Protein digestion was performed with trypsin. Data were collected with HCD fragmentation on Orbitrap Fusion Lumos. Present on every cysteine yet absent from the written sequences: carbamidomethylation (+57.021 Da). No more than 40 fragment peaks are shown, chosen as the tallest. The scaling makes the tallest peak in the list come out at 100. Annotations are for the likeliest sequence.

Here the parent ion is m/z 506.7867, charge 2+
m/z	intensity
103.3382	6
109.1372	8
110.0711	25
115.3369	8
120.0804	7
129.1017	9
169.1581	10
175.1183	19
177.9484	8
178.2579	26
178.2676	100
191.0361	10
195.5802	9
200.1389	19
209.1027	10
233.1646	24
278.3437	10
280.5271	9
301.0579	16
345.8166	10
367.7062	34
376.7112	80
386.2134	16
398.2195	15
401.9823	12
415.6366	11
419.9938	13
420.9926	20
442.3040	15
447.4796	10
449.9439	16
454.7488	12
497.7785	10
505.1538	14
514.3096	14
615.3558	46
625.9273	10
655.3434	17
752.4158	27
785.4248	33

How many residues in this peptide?
Peptide length = 8 residues.

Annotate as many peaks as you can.
110.0711 (imm H) | 120.0804 (imm F) | 175.1183 (y1) | 233.1646 (a2) | 367.7062 (y6-H2O^2) | 376.7112 (y6^2) | 386.2134 (y3) | 398.2195 (b3) | 497.7785 (precursor-H2O^2) | 514.3096 (y4) | 615.3558 (y5) | 752.4158 (y6)

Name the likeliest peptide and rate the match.
FIHTKPNR
Probability correct: 0.99

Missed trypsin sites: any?
Missed cleavages: none.

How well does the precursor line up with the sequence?
Error in ppm: -2.5 (calculated m/z 506.7880).

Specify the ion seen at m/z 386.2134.
m/z 386.2134 is identified as y3, representing the last 3 residues (PNR), charge 1+.

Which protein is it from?
Neuroligin 4 Y-linked (NLGN4Y, A0A2I3MYY3, Papio anubis), residues 566 to 573; the same sequence is also encoded elsewhere (other genes: 4).